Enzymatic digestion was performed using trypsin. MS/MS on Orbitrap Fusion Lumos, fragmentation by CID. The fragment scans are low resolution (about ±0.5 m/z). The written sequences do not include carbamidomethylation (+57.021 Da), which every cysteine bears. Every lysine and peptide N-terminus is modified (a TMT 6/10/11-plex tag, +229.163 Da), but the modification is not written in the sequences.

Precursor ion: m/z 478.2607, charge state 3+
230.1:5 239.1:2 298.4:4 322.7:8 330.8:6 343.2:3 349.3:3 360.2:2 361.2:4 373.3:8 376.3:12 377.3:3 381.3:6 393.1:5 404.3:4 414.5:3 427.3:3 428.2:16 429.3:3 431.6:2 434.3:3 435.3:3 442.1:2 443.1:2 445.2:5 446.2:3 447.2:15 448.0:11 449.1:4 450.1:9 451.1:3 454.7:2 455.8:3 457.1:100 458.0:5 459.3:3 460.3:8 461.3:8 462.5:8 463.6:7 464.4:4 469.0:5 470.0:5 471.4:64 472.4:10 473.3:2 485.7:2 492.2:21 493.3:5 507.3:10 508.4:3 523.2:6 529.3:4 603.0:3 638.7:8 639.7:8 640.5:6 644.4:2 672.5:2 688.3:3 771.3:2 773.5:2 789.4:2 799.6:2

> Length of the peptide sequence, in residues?
It contains 8 residues.

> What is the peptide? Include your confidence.
M[+15.9949]DPVTHMK (confidence 0.99)

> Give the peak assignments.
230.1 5 none
239.1 2 none
298.4 4 none
322.7 8 y3²⁺
330.8 6 none
343.2 3 none
349.3 3 none
360.2 2 none
361.2 4 none
373.3 8 y4²⁺
376.3 12 y1
377.3 3 none
381.3 6 none
393.1 5 none
404.3 4 none
414.5 3 none
427.3 3 none
428.2 16 none
429.3 3 none
431.6 2 none
434.3 3 none
435.3 3 none
442.1 2 none
443.1 2 none
445.2 5 none
446.2 3 none
447.2 15 none
448.0 11 none
449.1 4 none
450.1 9 none
451.1 3 none
454.7 2 none
455.8 3 none
457.1 100 none
458.0 5 none
459.3 3 none
460.3 8 none
461.3 8 none
462.5 8 none
463.6 7 none
464.4 4 none
469.0 5 none
470.0 5 none
471.4 64 y6²⁺
472.4 10 none
473.3 2 none
485.7 2 none
492.2 21 b2
493.3 5 b2 isotope
507.3 10 y2
508.4 3 y2 isotope
523.2 6 none
529.3 4 none
603.0 3 none
638.7 8 none
639.7 8 none
640.5 6 none
644.4 2 y3
672.5 2 none
688.3 3 b4
771.3 2 none
773.5 2 none
789.4 2 b5
799.6 2 none

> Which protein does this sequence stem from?
Ribose-5-phosphate isomerase A (rpiA, Q5N3J1, Synechococcus sp.), residues 1 to 8 (shared; other genes: 1).

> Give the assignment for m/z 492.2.
The peak at m/z 492.2 comes from b2, that is, the first 2 residues (MD), charge 1+.

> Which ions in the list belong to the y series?
y1, y2, y3, y4 and y6.

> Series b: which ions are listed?
b2, b4 and b5.